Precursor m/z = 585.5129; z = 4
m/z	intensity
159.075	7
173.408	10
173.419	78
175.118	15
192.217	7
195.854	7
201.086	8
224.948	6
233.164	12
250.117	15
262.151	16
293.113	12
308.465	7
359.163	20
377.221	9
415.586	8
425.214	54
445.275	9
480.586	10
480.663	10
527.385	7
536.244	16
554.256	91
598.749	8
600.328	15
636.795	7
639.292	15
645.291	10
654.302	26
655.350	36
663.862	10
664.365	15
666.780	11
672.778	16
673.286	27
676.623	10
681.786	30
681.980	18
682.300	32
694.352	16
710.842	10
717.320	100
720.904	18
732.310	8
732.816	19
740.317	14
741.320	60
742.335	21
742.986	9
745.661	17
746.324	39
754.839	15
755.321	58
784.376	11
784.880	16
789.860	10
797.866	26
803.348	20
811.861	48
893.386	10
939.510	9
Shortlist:
1) NYQEAKDAFLGSFLYEYSR plus a calcium ion in place of two protons (+37.947 Da), site not determined, fairly confident
Peak identities:
717.32	y5
554.26	y4
755.32	b13(2+)
425.21	y3
811.86	b14(2+)
681.79	b12(2+)
742.34	y18(3+)
359.16	y5(2+)
803.35	y13(2+)
262.15	y2
536.24	y4-H2O
672.78	b12-H2O(2+)
250.12	a2
175.12	y1
293.11	int(YE)
645.29	y16(3+)
893.39	b15(2+)
201.09	int(EA)

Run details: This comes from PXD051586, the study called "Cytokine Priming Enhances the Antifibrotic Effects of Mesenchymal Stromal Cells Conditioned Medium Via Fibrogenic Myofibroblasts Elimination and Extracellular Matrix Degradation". The analysed material came from Homo sapiens. The study tests whether conditioned medium from human adipose-derived mesenchymal stromal cells promotes fibrosis resolution in vitro, and whether cytokine priming of the cells enhances this effect. The secreted proteome of resting and cytokine-primed stromal cell conditioned medium from four donors was profiled by label-free LC-MS/MS. Sample conditions: strain: adipose-derived mesenchymal stromal cells; material: conditioned medium; treatment: none (resting); extract: proteins retained on 3 kDa filter. Digestion of the proteins employed trypsin. Instrument: Orbitrap Fusion.